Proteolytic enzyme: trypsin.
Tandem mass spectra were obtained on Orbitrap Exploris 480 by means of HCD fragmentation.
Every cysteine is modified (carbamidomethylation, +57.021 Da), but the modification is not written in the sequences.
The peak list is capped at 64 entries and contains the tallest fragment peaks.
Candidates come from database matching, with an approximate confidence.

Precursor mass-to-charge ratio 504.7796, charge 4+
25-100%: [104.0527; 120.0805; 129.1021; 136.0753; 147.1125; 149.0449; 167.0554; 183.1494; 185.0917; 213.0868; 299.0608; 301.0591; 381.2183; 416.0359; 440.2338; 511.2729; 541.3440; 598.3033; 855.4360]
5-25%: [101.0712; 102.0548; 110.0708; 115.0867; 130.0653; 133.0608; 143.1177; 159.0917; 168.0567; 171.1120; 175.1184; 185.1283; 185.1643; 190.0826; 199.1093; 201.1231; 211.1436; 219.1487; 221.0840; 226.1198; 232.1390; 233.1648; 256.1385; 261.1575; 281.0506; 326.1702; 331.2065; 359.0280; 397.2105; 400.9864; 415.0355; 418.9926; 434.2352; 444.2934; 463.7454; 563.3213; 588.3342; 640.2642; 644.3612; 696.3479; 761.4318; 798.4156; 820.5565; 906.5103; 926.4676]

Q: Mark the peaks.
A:
mz,ion
110.0708,H immonium
175.1184,y1
183.1494,a2
211.1436,b2
256.1385,y5(2+)
326.1702,b3
397.2105,b7(2+)
440.2338,y4
463.7454,y10(2+)
511.2729,y5
598.3033,y6
644.3612,b13-H2O(2+)
798.4156,y8
855.4360,y9
906.5103,b8
926.4676,y10

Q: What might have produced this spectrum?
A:
- LPDPVRDLLAAGSLSAGHAR, 99%

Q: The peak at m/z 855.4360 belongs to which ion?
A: The peak at m/z 855.4360 belongs to y9, i.e. the last 9 residues (GSLSAGHAR), charge 1+.